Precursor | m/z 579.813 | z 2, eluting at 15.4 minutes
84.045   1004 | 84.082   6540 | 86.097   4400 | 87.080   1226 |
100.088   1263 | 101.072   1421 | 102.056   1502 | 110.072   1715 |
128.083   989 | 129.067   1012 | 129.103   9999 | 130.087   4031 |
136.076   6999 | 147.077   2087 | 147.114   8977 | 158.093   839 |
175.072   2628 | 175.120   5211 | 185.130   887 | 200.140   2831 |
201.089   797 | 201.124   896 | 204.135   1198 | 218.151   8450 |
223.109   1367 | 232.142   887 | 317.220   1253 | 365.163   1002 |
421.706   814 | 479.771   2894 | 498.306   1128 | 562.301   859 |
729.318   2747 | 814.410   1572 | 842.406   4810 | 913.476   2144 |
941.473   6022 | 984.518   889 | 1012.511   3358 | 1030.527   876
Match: AEDREQLVAK, probability 99%
PTMs: none
Elemental formula: C48H83N15O18
Monoisotopic mass: 1157.6041 Da
Matched intensity: 72%
Cleavages seen: 5 of 9
Protein match: Dehydrogenase/reductase SDR family member 2, mitochondrial (DHRS2, Q13268)
Residues: 97-106
Protein's organism: Homo sapiens
Precursor neutral mass: 1157.611 Da
Order not shown by the fragments: A1-E2, D3-Q6
Assigned peaks:
84.045   1004 imm E-H2O | 84.082   6540 imm K-NH3 | 86.097   4400 imm L/I | 87.080   1226 none |
100.088   1263 none | 101.072   1421 imm Q | 102.056   1502 imm E | 110.072   1715 none |
128.083   989 none | 129.067   1012 none | 129.103   9999 y1-H2O+ | 130.087   4031 y1-NH3+ |
136.076   6999 none | 147.077   2087 none | 147.114   8977 y1+ | 158.093   839 none |
175.072   2628 none | 175.120   5211 none | 185.130   887 none | 200.140   2831 y2-H2O+ |
201.089   797 b2+ | 201.124   896 y2-NH3+ | 204.135   1198 none | 218.151   8450 y2+ |
223.109   1367 none | 232.142   887 none | 317.220   1253 y3+ | 365.163   1002 b6++ |
421.706   814 b7++ | 479.771   2894 y8++ | 498.306   1128 none | 562.301   859 none |
729.318   2747 b6+ | 814.410   1572 a7+ | 842.406   4810 b7+ | 913.476   2144 a8+ |
941.473   6022 b8+ | 984.518   889 a9+ | 1012.511   3358 b9+ | 1030.527   876 none

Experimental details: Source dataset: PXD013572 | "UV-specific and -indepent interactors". The sample was sourced from Homo sapiens. Chromatin-enriched fractions, benzonase-solubilised, GFP-Trap pull-down 1 h after UV-C (20 J/m2) or mock; on-bead trypsin digestion, C18 StageTip desalting; EASY-nLC 1000 C18 nanoLC, Q Exactive positive-mode top-7 DDA, label-free quantification in MaxQuant. Experimental condition: strain: U2OS Flp-In/T-REx; material: cells, chromatin-enriched fraction; treatment: UV-C irradiation; dose: 20 J/m2; time: 1 h after UV; medium: DMEM with 10% fetal bovine serum. Proteins were subjected to digestion with trypsin. Spectra from Q Exactive, fragmentation method HCD.